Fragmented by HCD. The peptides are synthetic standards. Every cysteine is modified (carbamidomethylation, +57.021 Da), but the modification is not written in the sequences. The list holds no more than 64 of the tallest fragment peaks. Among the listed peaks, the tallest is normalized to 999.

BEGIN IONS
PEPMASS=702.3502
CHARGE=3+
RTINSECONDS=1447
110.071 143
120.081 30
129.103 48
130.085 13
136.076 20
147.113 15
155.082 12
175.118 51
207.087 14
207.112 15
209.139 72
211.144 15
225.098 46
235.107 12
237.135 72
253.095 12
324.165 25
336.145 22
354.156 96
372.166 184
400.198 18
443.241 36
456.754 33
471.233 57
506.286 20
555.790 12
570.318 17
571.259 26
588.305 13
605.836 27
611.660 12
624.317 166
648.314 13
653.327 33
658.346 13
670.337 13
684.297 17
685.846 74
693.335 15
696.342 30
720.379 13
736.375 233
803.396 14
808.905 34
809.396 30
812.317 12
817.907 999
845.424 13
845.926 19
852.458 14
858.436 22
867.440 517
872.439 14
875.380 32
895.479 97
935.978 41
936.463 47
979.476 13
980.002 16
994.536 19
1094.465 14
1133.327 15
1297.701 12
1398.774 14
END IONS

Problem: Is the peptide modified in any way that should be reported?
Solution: The answer is no.

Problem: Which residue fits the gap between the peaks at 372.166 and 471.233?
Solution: Measured gap 99.067 versus residue mass 99.068: a match to valine (V).

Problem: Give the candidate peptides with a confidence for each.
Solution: FSHVYTCAQVPARSPASAR [0.99]

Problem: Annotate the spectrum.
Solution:
- 110.071: imm H
- 120.081: imm F
- 136.076: imm Y
- 175.118: y1
- 207.087: int(SH-18)
- 207.112: a2
- 209.139: int(HV-28)
- 225.098: int(SH)
- 235.107: b2
- 237.135: int(HV)
- 324.165: int(SHV)
- 354.156: b3-18
- 372.166: b3
- 400.198: int(HVY)
- 443.241: a4
- 456.754: y9^2+
- 471.233: b4
- 506.286: y10^2+
- 570.318: y11^2+
- 588.305: y6
- 605.836: y12^2+
- 624.317: y17^3+
- 653.327: y18^3+
- 685.846: y13^2+
- 696.342: p-18^3+
- 736.375: y14^2+
- 808.905: y15-18^2+
- 809.396: y15-17^2+
- 817.907: y15^2+
- 858.436: y16-18^2+
- 867.440: y16^2+
- 895.479: y9-17
- 935.978: y17^2+
- 979.476: y18^2+
- 994.536: y10-17
- 1094.465: b9